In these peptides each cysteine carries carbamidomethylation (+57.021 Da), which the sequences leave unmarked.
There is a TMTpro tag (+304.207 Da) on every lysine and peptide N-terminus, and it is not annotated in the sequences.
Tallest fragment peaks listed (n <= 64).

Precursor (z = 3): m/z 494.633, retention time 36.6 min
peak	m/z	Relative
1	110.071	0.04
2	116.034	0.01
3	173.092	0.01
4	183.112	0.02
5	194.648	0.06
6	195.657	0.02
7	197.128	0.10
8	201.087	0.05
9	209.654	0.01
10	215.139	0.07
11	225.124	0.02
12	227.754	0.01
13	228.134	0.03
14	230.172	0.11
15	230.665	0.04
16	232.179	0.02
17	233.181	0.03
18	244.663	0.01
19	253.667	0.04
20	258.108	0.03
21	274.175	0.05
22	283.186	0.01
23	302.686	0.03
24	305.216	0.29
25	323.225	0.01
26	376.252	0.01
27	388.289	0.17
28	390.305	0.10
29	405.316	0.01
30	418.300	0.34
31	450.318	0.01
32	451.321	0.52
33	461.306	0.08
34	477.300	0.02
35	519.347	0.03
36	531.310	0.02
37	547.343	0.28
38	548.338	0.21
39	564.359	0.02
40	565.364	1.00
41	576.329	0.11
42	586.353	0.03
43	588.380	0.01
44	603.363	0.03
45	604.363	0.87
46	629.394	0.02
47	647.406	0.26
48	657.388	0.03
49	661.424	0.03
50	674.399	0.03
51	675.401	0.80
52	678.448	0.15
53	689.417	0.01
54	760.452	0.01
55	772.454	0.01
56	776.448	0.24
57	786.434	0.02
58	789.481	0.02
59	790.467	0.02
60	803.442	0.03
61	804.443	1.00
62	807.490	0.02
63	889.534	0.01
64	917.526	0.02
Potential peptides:
1) LEGAEINK	almost certain, 99%
Elemental formula: C53[13C]14H114N12[15N]4O20
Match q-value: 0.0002
Neutral mass: 1480.877 Da
Order not fixed by the main ion series: none
What each peak is: 565.364 -> y2, 804.443 -> b5, 604.363 -> b3, 675.401 -> b4, 451.321 -> y1, 418.300 -> b1, 305.216 -> intact tag, 547.343 -> b2, 647.406 -> a4, 776.448 -> a5, 548.338 -> y2-17, 678.448 -> y3, 390.305 -> a1, 201.087 -> internal-AE, 519.347 -> a2, 586.353 -> b3-18, 657.388 -> b4-18, 258.108 -> internal-EGA, 228.134 -> internal-IN, 661.424 -> y3-17, 789.481 -> y4-18, 917.526 -> b6, 790.467 -> y4-17, 807.490 -> y4, 786.434 -> b5-18, 173.092 -> internal-AE-28, 283.186 -> y2(2+), 889.534 -> a6

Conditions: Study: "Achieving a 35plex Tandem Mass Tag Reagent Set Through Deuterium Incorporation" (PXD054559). This one is from Homo sapiens. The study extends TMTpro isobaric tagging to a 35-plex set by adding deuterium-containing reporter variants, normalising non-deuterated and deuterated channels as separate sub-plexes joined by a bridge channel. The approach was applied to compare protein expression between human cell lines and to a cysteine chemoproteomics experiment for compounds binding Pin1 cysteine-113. Conditions of this sample: material: cells. enzyme=trypsin. Precursors were fragmented using HCD.